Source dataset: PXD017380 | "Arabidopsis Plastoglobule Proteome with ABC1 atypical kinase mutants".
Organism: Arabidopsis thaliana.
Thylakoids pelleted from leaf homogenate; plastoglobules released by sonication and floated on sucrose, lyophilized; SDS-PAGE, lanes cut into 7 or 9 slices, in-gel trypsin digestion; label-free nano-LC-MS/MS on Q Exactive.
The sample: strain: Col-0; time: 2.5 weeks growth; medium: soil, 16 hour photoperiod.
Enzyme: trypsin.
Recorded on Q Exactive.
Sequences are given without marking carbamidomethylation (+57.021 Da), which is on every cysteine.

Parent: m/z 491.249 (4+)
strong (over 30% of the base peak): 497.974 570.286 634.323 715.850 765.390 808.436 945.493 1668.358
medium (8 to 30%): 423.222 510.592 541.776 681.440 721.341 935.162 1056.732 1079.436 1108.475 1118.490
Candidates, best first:
#1 DAFVVYQGHHGDKAVYR (confidence 90%)
Modified residues: none; Molecular formula: C89H128N26O25; Calculated monoisotopic mass: 1960.9544 Da; Cleavages seen: 7 of 16
Interpreted peaks: 423.222 -> y11^3; 510.592 -> y13^3; 541.776 -> y9^2; 570.286 -> y10^2; 634.323 -> y11^2; 715.850 -> y12^2; 765.390 -> y13^2; 808.436 -> y7; 945.493 -> y8